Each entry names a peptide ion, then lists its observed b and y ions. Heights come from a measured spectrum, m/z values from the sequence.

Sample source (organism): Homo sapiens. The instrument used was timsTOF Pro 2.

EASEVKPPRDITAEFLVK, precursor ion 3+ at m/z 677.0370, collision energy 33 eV
[
• productMz = 288.119; h = 45; ann = b3
• productMz = 359.265; h = 41; ann = y3
• productMz = 417.162; h = 77; ann = b4
• productMz = 516.230; h = 37; ann = b5
• productMz = 555.283; h = 47; ann = b10^2+
• productMz = 635.376; h = 62; ann = y5
• productMz = 662.349; h = 63; ann = b12^2+
• productMz = 693.393; h = 100; ann = y12^2+
• productMz = 757.440; h = 38; ann = y13^2+
• productMz = 762.389; h = 92; ann = b14^2+
• productMz = 806.975; h = 56; ann = y14^2+
• productMz = 807.461; h = 43; ann = y7
• productMz = 835.923; h = 48; ann = b15^2+
• productMz = 838.430; h = 26; ann = b8
• productMz = 871.496; h = 39; ann = y15^2+
• productMz = 892.465; h = 73; ann = b16^2+
• productMz = 915.012; h = 57; ann = y16^2+
• productMz = 920.545; h = 23; ann = y8
• productMz = 941.999; h = 61; ann = b17^2+
• productMz = 950.531; h = 55; ann = y17^2+
• productMz = 1035.572; h = 45; ann = y9
• productMz = 1394.727; h = 32; ann = b13
]

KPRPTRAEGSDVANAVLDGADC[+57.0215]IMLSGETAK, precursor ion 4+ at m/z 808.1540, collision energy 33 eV
[
• productMz = 218.150; h = 9; ann = y2
• productMz = 319.198; h = 26; ann = y3
• productMz = 448.240; h = 23; ann = y4
• productMz = 468.772; h = 28; ann = b8^2+
• productMz = 505.262; h = 63; ann = y5
• productMz = 555.270; h = 27; ann = y10^2+
• productMz = 592.294; h = 100; ann = y6
• productMz = 598.313; h = 35; ann = b11^2+
• productMz = 612.784; h = 36; ann = y11^2+
• productMz = 647.847; h = 22; ann = b12^2+
• productMz = 648.302; h = 28; ann = y12^2+
• productMz = 676.813; h = 43; ann = y13^2+
• productMz = 683.365; h = 42; ann = b13^2+
• productMz = 705.378; h = 80; ann = y7
• productMz = 734.326; h = 22; ann = y14^2+
• productMz = 740.387; h = 63; ann = b14^2+
• productMz = 775.905; h = 81; ann = b15^2+
• productMz = 790.868; h = 34; ann = y15^2+
• productMz = 825.440; h = 52; ann = b16^2+
• productMz = 836.418; h = 83; ann = y8
• productMz = 840.403; h = 18; ann = y16^2+
• productMz = 881.982; h = 27; ann = b17^2+
• productMz = 939.495; h = 36; ann = b18^2+
• productMz = 949.502; h = 27; ann = y9
• productMz = 968.006; h = 28; ann = b19^2+
• productMz = 1003.524; h = 17; ann = b20^2+
• productMz = 1017.995; h = 13; ann = y20^2+
• productMz = 1061.038; h = 35; ann = b21^2+
• productMz = 1109.533; h = 24; ann = y10
• productMz = 1141.053; h = 21; ann = b22^2+
• productMz = 1197.595; h = 17; ann = b23^2+
• productMz = 1224.560; h = 15; ann = y11
• productMz = 1247.575; h = 10; ann = y25^2+
• productMz = 1263.115; h = 20; ann = b24^2+
• productMz = 1295.597; h = 13; ann = y12
• productMz = 1352.618; h = 23; ann = y13
• productMz = 1467.645; h = 11; ann = y14
• productMz = 1580.729; h = 11; ann = y15
• productMz = 1679.798; h = 11; ann = y16
]

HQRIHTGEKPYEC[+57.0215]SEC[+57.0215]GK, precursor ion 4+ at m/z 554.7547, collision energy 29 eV
[
• productMz = 336.688; h = 97; ann = b5^2+
• productMz = 364.165; h = 77; ann = y3
• productMz = 370.639; h = 99; ann = y6^2+
• productMz = 480.244; h = 100; ann = b8^2+
• productMz = 544.291; h = 79; ann = b9^2+
• productMz = 580.240; h = 66; ann = y5
• productMz = 629.266; h = 64; ann = y10^2+
• productMz = 674.349; h = 69; ann = b11^2+
• productMz = 740.270; h = 42; ann = y6
• productMz = 841.351; h = 69; ann = y14^2+
• productMz = 869.313; h = 49; ann = y7
• productMz = 1032.376; h = 68; ann = y8
]

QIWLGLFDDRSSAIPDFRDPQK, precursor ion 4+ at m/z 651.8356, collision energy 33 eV
[
• productMz = 275.171; h = 38; ann = y2
• productMz = 372.224; h = 54; ann = y3
• productMz = 395.714; h = 100; ann = y6^2+
• productMz = 428.229; h = 47; ann = b3
• productMz = 501.754; h = 77; ann = y8^2+
• productMz = 541.313; h = 46; ann = b4
• productMz = 598.335; h = 28; ann = b5
• productMz = 643.352; h = 63; ann = y5
• productMz = 745.375; h = 50; ann = b13^2+
• productMz = 790.421; h = 81; ann = y6
• productMz = 873.924; h = 49; ann = y15^2+
• productMz = 905.448; h = 26; ann = y7
• productMz = 947.458; h = 60; ann = y16^2+
• productMz = 1002.500; h = 24; ann = y8
• productMz = 1032.511; h = 68; ann = y18^2+
• productMz = 1059.542; h = 79; ann = b18^2+
• productMz = 1229.611; h = 12; ann = b21^2+
]